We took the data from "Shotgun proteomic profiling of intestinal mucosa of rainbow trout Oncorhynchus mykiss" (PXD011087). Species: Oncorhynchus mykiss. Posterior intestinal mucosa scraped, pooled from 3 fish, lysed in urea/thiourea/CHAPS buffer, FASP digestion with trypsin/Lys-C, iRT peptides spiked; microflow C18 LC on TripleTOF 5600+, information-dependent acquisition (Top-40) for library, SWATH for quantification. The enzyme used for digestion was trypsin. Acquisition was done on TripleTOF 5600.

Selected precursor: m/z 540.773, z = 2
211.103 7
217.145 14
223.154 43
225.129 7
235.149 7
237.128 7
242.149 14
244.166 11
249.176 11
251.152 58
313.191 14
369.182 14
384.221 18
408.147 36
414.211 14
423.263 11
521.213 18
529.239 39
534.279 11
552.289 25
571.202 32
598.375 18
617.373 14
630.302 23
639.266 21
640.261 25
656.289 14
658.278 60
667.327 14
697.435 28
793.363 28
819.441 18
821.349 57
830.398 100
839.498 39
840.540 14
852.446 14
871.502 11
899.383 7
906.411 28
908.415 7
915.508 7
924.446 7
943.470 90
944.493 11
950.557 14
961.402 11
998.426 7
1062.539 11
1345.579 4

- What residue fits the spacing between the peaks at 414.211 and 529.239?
  Delta = 115.028; match: aspartate (D) (residue mass 115.027).

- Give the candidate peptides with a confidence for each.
  HLYDEYLK
Confidence: 99%

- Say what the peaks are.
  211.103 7 none
217.145 14 none
223.154 43 a_2
225.129 7 none
235.149 7 none
237.128 7 none
242.149 14 none
244.166 11 none
249.176 11 none
251.152 58 b_2
313.191 14 none
369.182 14 none
384.221 18 none
408.147 36 none
414.211 14 b_3
423.263 11 y_3
521.213 18 none
529.239 39 b_4
534.279 11 none
552.289 25 none
571.202 32 internal YDEY
598.375 18 none
617.373 14 none
630.302 23 none
639.266 21 none
640.261 25 b_5-H2O
656.289 14 none
658.278 60 b_5
667.327 14 y_5
697.435 28 none
793.363 28 none
819.441 18 none
821.349 57 b_6
830.398 100 y_6
839.498 39 none
840.540 14 none
852.446 14 none
871.502 11 none
899.383 7 none
906.411 28 none
908.415 7 none
915.508 7 none
924.446 7 none
943.470 90 y_7
944.493 11 none
950.557 14 none
961.402 11 none
998.426 7 none
1062.539 11 none
1345.579 4 none

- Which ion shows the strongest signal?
  m/z 830.398 is labelled y_6, which refers to the last 6 residues (YDEYLK), charge 1+.

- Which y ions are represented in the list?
  y3, y5, y6 and y7.

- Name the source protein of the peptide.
  ATP-binding cassette, sub-family D (ALD), member 3a (A0A8C7RAA6), residues 174 to 181 (shared; other genes: 11).

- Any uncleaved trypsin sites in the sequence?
  No site was missed.